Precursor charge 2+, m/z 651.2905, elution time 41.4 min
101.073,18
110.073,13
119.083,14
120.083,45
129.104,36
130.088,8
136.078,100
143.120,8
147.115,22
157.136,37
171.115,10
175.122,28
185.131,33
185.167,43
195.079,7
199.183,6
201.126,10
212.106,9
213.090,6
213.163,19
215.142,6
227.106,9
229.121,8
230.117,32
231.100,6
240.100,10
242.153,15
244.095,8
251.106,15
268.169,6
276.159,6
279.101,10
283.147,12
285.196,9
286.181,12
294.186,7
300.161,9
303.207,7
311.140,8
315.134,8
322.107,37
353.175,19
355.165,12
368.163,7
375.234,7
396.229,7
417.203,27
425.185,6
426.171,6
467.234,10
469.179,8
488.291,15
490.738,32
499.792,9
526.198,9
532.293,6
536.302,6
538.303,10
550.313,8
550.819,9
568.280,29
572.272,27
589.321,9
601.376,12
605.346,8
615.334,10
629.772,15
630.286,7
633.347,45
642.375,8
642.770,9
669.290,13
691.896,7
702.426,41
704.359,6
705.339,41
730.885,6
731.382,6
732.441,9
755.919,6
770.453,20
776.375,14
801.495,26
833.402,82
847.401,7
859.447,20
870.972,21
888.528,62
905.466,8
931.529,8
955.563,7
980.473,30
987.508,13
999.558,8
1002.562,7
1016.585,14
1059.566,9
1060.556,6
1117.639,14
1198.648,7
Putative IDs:
- (+43.01)-DYFGAHTYER	80%
- something else	20%
Fragment matches: 175.12 (y1) | 467.23 (y3) | 568.28 (y4) | 705.34 (y5) | 353.18 (y5++) | 776.38 (y6) | 833.40 (y7) | 417.20 (y7++) | 980.47 (y8) | 490.74 (y8++) | 572.27 (y9++) | 322.11 (b2) | 469.18 (b3) | 526.20 (b4) | 642.77 (parent-NH3++) | 368.16 (internal YFG) | 110.07 (Imm-H) | 120.08 (Imm-F) | 136.08 (Imm-Y)

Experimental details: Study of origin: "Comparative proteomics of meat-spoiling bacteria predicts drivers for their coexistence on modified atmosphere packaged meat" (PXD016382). Sample conditions: material: bacterial cells; medium: meat simulation medium; time: exponential growth phase. Proteins were digested with trypsin. Instrument = Q Exactive HF-X; fragmentation = HCD.